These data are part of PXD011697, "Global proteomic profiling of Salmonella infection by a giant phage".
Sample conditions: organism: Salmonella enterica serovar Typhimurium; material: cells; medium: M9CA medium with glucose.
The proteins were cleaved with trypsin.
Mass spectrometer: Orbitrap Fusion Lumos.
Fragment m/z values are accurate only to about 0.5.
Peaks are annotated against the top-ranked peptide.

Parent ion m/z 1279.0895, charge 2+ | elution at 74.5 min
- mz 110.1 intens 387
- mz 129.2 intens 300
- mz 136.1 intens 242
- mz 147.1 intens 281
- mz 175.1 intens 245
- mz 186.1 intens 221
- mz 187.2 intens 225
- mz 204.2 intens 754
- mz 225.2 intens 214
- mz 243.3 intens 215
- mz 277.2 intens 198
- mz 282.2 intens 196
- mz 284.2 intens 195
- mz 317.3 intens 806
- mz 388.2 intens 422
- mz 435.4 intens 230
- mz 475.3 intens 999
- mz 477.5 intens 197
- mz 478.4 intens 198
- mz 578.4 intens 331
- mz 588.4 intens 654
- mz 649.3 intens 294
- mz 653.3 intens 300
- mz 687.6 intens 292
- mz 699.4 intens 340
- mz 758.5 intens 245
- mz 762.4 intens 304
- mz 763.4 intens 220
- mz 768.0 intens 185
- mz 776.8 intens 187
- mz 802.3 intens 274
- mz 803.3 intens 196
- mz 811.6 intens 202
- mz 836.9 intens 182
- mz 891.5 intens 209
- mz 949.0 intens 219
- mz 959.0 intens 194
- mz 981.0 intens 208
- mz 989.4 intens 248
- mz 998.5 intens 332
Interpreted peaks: [(147.1, "y1"), (204.2, "y2"), (317.3, "y3"), (388.2, "y4"), (475.3, "y5"), (588.4, "y6"), (687.6, "y7"), (758.5, "y8"), (653.3, "y13^2+"), (998.5, "y19^2+"), (243.3, "b2"), (699.4, "b6"), (776.8, "b14^2+"), (129.2, "y1-H2O"), (186.1, "y2-H2O"), (187.2, "y2-NH3"), (225.2, "b2-H2O"), (282.2, "b3-H2O"), (435.4, "a4"), (110.1, "imm(H)"), (136.1, "imm(Y)")]
Best match: EIGYVHSDM[Oxidation]GFDANSC[Carbamidomethyl]AVLSAIGK
P(correct): 0.99
Modifications: oxidation on M9 and carbamidomethylation on C16
Molecular formula: C109H169N29O38S2
Matched intensity: 65%
Backbone bonds with an ion: 13 of 23
Stretches of unproven order: E1-I2, G3-V5, S7-F11, D12-N14, S15-C16